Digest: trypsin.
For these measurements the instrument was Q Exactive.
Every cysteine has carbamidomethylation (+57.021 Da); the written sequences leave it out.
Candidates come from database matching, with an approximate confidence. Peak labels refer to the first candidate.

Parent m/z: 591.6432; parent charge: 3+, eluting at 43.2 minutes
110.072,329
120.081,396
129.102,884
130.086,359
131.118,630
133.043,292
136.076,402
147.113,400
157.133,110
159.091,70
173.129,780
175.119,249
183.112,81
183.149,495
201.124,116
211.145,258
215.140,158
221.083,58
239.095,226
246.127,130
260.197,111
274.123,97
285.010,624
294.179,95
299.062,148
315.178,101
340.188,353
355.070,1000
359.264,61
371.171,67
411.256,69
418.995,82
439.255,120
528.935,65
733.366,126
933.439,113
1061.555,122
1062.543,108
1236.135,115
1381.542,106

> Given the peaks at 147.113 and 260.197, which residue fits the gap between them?
The observed gap, 113.084, agrees with the residue mass of leucine or isoleucine (L/I), 113.084.

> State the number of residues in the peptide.
The peptide is 16 residues long.

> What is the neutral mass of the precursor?
The value is 1771.908 Da, the product of (m/z − 1.00728) and 3.

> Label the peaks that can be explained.
129.102 → y(1)-H2O
130.086 → y(1)-NH3
133.043 → imm C(cam)
147.113 → y(1)
246.127 → a(2)
260.197 → y(2)
274.123 → b(2)
359.264 → y(3)
371.171 → b(3)
733.366 → y(7)
933.439 → y(9)
1061.555 → y(10)

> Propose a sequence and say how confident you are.
- ICPLEVKEASDGDVIK - 99%

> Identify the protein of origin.
Protein-glutamate methylesterase/protein-glutamine glutaminase (cheB, A0A0B7GRT4, Treponema phagedenis), residues 237 to 252.

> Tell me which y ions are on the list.
y1, y2, y3, y7, y9 and y10.

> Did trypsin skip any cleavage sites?
The enzyme failed to cut after K7, giving a count of 1.

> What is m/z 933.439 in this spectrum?
That peak, m/z 933.439, is y(9): the last 9 residues (EASDGDVIK), charge 1+.